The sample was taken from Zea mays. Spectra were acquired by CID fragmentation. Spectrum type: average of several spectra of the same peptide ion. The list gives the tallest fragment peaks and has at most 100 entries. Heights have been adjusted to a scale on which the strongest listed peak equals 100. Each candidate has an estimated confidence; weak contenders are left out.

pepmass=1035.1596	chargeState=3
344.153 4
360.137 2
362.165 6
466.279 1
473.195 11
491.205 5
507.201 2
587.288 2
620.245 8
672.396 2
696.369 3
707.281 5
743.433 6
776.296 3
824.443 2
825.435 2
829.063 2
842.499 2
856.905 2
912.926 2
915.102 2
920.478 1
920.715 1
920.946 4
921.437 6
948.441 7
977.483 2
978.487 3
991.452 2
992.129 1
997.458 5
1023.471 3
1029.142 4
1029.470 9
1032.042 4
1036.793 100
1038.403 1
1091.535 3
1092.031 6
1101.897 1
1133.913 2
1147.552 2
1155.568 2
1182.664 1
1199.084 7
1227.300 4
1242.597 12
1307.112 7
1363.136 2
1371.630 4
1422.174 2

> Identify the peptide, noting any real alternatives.
(ac)-AFTEESSQDLLQAHDELWHQSVSYLK
How sure: 99%
Lower-ranked matches: none

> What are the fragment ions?
696.37 (y6), 824.44 (y7), 1147.55 (y9), 856.91 (y14^2+), 920.95 (y15^2+), 977.48 (y16^2+), 1091.54 (y18^2+), 1155.57 (y19^2+), 1199.08 (y20^2+), 1242.60 (y21^2+), 1307.11 (y22^2+), 1371.63 (y23^2+), 1422.17 (y24^2+), 948.44 (y24^3+), 997.46 (y25^3+), 362.17 (b3), 491.21 (b4), 620.25 (b5), 707.28 (b6), 1363.14 (y23-NH3^2+), 344.15 (b3-H2O), 473.20 (b4-H2O), 776.30 (b7-H2O), 1029.14 (parent-H2O^3+), 1029.47 (parent-NH3^3+), 360.14 (internal TEE), 507.20 (internal FTEE), 825.44 (y7 iso1), 921.44 (y15^2+ iso1), 1092.03 (y18^2+ iso1)